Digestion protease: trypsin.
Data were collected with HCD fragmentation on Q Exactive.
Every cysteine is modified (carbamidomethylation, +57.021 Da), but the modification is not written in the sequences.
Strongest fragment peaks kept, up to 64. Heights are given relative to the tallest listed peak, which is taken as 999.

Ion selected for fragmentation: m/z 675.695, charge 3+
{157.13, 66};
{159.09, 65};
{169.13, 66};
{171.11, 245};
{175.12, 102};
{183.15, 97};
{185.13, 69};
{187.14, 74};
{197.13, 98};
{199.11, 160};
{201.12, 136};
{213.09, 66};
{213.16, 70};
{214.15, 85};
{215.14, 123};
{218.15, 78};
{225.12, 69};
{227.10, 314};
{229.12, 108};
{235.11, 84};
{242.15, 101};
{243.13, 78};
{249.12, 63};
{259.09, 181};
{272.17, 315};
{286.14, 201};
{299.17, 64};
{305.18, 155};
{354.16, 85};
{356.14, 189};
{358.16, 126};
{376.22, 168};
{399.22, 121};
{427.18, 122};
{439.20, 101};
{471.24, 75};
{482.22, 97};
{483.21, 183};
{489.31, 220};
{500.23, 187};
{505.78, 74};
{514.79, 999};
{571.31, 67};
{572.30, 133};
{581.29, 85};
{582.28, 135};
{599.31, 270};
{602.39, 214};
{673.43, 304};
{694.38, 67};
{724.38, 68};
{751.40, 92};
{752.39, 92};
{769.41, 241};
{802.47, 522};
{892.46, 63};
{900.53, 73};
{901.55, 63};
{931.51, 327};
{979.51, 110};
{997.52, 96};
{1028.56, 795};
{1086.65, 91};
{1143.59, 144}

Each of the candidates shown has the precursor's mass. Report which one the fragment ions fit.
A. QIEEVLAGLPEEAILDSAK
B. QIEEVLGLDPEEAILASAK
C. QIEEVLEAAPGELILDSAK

QIEEVLGLDPEEAILASAK, labeled B.

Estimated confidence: 99%
Annotated peaks: 157.13 internal AI-CO, 171.11 internal LG, 185.13 internal AI, 199.11 internal PE-CO, 201.12 y_2-NH3+, 213.09 internal DP, 213.16 internal VL, 214.15 a_2+, 215.14 internal IE-CO, 218.15 y_2+, 225.12 b_2-NH3+, 227.10 internal PE, 229.12 internal EV, 242.15 b_2+, 243.13 internal IE, 259.09 internal EE, 286.14 internal GLD, 305.18 y_3+, 354.16 b_3-NH3+, 358.16 internal EEV, 376.22 y_4+, 399.22 internal EVLG, 427.18 internal PEEA, 482.22 b_4-H2O+, 483.21 b_4-NH3+, 489.31 y_5+, 500.23 b_4+, 505.78 y_10-H2O++, 514.79 y_10++, 571.31 a_5+, 572.30 y_11++, 581.29 b_5-H2O+, 582.28 b_5-NH3+, 599.31 b_5+, 602.39 y_6+, 673.43 y_7+, 694.38 b_6-H2O+, 751.40 b_7-H2O+, 752.39 b_7-NH3+, 769.41 b_7+, 802.47 y_8+, 931.51 y_9+, 979.51 b_9-H2O+, 997.52 b_9+, 1028.56 y_10+, 1143.59 y_11+